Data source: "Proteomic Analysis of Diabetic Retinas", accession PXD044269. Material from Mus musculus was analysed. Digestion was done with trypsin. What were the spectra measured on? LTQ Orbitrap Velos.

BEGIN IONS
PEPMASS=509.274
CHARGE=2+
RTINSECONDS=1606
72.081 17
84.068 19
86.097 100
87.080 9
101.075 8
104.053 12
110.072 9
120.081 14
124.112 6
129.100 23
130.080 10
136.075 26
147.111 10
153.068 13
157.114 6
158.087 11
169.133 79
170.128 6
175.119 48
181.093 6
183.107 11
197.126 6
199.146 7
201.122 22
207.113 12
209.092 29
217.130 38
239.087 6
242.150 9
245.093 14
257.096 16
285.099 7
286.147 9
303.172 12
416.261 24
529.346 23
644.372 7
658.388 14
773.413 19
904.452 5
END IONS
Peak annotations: 175.119 = y1 +R; 416.261 = y3 +QL; 529.346 = y4 +L; 658.388 = y5 +E; 773.413 = y6 +D; 904.452 = y7 +M; 86.097 = Imm-L/I; 104.053 = Imm-M
Possible identities:
- LMDELQLR (confidence 0.99)
Mods: none
Explained intensity: 34%
Bond coverage: 6 of 7
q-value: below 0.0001
Protein: Rod outer segment membrane protein 1 (Rom1, P32958)
Residues: 158-165
Observed mass: 1016.533 Da
Residues whose order the peaks leave open: Q6-L7